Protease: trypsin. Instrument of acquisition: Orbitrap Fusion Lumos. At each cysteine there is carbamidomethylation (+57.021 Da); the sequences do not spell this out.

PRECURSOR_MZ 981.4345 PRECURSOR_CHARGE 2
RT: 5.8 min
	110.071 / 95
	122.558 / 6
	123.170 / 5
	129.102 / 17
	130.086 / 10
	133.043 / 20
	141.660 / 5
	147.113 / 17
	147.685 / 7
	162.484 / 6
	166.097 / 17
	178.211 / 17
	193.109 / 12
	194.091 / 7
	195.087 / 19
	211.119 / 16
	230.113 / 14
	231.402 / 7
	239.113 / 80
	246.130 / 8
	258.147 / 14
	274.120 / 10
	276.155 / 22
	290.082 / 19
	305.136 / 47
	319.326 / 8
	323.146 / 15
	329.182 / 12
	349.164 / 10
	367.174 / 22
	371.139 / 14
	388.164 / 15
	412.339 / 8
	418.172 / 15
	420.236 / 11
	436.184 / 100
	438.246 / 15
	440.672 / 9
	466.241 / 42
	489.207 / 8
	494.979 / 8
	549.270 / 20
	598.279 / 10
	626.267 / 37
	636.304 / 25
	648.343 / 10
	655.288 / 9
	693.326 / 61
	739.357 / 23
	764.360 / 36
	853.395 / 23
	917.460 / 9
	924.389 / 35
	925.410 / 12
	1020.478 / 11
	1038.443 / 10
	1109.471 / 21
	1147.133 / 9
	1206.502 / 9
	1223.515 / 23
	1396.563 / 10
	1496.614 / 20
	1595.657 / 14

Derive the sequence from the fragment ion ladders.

The 2+ precursor ion, m/z 981.4345, has neutral mass 1960.854 Da.

Here is the y series, read from the C-terminus and starting from water plus a proton (19.018):
y1 147.113: +128.095 = K
y2 276.155: +129.042 = E
y3 436.184: +160.029 = C(+57.02)
y4 549.270: +113.086 = L/I
y5 636.304: +87.034 = S
y6 693.326: +57.022 = G
y7 764.360: +71.034 = A
y8 924.389: +160.029 = C(+57.02)
y10 1109.471: +185.082 = a gap that fits A + N, or G + Q (order open)
y11 1223.515: +114.044 = N
y13 1496.614: +273.099 = a gap that fits C(+57.02) + L/I, or S + W (order open)
Step from the last y ion to MH+: 465.25 = a gap (residues unknown)

b series, N-terminal end first, starting from the mass of a proton (1.007):
b2 239.113: +238.106 = a gap that fits H + T (order open)
b3 367.174: +128.061 = Q
b4 466.241: +99.067 = V
b5 626.267: +160.026 = C(+57.02)
b6 739.357: +113.090 = L/I
b7 853.395: +114.038 = N

From these steps alone: <gap 238.106>QVCLN<gap 185.082>CAGSLCEK. Any L could be I.

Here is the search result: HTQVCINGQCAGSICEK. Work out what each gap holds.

238.106: HT, 238.107 by calculation
185.082: GQ, 185.080 by calculation
Its calculated mass is 1960.855 Da, and the precursor gives 1960.854.

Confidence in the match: secure, 99%
Fragment annotation:
110.071  Imm-H
129.102  y1-H2O
130.086  y1-NH3
133.043  Imm-C(cam)
147.113  y1
211.119  a2
230.113  int TQ
239.113  b2
258.147  y2-H2O
274.120  int CI
276.155  y2
290.082  int CE
329.182  int TQV
349.164  b3-H2O
367.174  b3
388.164  int QVC
418.172  y3-H2O
436.184  y3
438.246  a4
466.241  b4
549.270  y4
598.279  a5
626.267  b5
636.304  y5
693.326  y6
739.357  b6
764.360  y7
853.395  b7
924.389  y8
1020.478  b9-H2O
1109.471  y10
1223.515  y11
1396.563  b13-NH3
1496.614  y13